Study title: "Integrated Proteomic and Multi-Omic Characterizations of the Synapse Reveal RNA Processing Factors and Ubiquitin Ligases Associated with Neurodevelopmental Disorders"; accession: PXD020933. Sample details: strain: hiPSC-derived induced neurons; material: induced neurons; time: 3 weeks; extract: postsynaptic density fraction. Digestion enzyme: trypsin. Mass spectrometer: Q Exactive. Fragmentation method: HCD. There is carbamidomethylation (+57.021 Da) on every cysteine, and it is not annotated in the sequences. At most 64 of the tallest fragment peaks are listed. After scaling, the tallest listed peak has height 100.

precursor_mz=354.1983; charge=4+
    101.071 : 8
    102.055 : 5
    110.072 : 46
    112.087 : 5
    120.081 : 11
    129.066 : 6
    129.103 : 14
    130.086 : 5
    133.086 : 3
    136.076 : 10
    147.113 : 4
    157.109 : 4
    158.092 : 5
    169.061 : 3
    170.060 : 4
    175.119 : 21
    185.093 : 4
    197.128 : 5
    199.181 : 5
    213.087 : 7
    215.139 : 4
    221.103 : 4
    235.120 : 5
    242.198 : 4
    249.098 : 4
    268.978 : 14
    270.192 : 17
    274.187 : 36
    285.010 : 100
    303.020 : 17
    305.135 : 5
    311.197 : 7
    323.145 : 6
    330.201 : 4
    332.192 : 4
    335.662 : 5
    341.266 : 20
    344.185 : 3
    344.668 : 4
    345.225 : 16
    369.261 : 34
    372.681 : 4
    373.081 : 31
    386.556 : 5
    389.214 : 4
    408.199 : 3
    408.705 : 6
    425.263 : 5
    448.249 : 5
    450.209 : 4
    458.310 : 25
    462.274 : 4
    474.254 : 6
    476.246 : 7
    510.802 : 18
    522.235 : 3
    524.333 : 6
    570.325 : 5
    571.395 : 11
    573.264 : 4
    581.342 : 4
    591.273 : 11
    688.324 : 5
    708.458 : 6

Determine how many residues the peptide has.
A total of 13 residues.

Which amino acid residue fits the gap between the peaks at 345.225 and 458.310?
A difference of 113.085 is observed; it matches leucine or isoleucine (L/I), residue mass 113.084.

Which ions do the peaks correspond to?
y1 (175.119), y3 (345.225), y4 (458.310), y5 (571.395), y6 (708.458), y8(2+) (462.274), y9(2+) (510.802), y10(3+) (386.556), y12(3+) (448.249), b2 (129.066), y1-H2O (157.109), y1-NH3 (158.092), y10-H2O(2+) (570.325), b7-H2O (688.324), a2 (101.071), int(GQH) (323.145), int(QHPS) (450.209), imm(H) (110.072), imm(R-NH3) (112.087)

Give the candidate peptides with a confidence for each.
* AGQHPSQHLIGLR (99%)
Another precursor seems to contribute: RLVPDSDVR/3 at m/z 352.87, with b2 (270.192), y2 (274.187), b3 (369.261), y3 (389.214), y4 (476.246), b5 (581.342), y5 (591.273)